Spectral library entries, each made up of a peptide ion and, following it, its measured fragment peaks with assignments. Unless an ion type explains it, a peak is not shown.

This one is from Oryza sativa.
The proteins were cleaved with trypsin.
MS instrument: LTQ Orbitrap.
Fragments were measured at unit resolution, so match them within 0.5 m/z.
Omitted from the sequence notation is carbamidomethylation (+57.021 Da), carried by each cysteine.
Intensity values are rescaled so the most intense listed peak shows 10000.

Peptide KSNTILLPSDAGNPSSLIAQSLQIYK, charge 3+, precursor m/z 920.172
423.30 / 314 y(3); 534.22 / 253 y(4)-NH3; 551.24 / 1083 y(4); 657.23 / 519 b(6)
664.37 / 356 y(5); 770.37 / 2218 b(7); 771.55 / 435 b(7) 13C; 848.56 / 1534 b(17) 2+
879.39 / 859 y(7); 896.13 / 873 b(18)-H2O 2+; 903.12 / 416 y(17) 2+; 905.11 / 2625 b(18) 2+
950.38 / 1503 y(8); 995.17 / 3013 y(19) 2+; 1004.64 / 1145 b(20) 2+; 1039.00 / 920 b(21)-H2O 2+
1048.06 / 602 b(21) 2+; 1063.39 / 1015 y(9); 1064.50 / 397 y(9) 13C; 1104.88 / 2399 b(22) 2+
1168.71 / 1492 b(23) 2+; 1216.16 / 339 b(24)-H2O 2+; 1225.18 / 3318 b(24) 2+; 1306.76 / 10000 b(25) 2+
1311.58 / 660 b(13)
Posterior probability: 99%

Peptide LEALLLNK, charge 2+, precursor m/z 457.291
215.16 / 1514 a(2); 243.06 / 2834 b(2); 261.18 / 456 y(2); 314.13 / 777 b(3)
374.28 / 922 y(3); 427.21 / 623 b(4); 448.21 / 1337 p-H2O 2+; 487.40 / 981 y(4)
540.11 / 1217 b(5); 600.51 / 1116 y(5); 653.28 / 731 b(6); 671.32 / 10000 y(6)
800.43 / 563 y(7)
Posterior probability: 99%

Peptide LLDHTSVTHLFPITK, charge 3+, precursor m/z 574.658
199.11 / 539 a(2); 227.04 / 418 b(2); 248.25 / 525 y(2); 428.44 / 1423 y(7) 2+
458.36 / 1627 y(4); 461.13 / 1689 y(12) 3+ or b(4)-H2O; 478.73 / 442 y(8) 2+; 493.57 / 4080 y(13)-H2O 3+ or b(9)-H2O 2+
499.56 / 3535 y(13) 3+; 502.78 / 2427 b(9) 2+; 537.32 / 2385 y(14) 3+; 550.62 / 884 b(10)-H2O 2+
559.50 / 2847 b(10) 2+; 562.97 / 2379 y(10)-H2O 2+; 587.38 / 359 y(5)-H2O; 605.36 / 2866 y(5)
606.41 / 709 y(5) 13C; 622.62 / 1825 y(11) 2+; 633.09 / 1782 b(11) 2+; 681.52 / 1096 b(12) 2+
691.18 / 2974 y(12) 2+; 718.36 / 2971 y(6); 719.40 / 793 y(6) 13C; 738.12 / 1107 b(13) 2+
739.65 / 2800 y(13)-H2O 2+; 748.62 / 10000 y(13) 2+; 766.27 / 343 b(7); 805.23 / 1224 y(14) 2+
849.48 / 1113 b(8)-H2O; 850.57 / 340 b(8)-H2O 13C; 855.51 / 571 y(7); 867.32 / 814 b(8)
868.45 / 394 b(8) 13C; 956.56 / 377 y(8); 1264.56 / 556 b(11); 1265.54 / 414 b(11) 13C
Posterior probability: 99%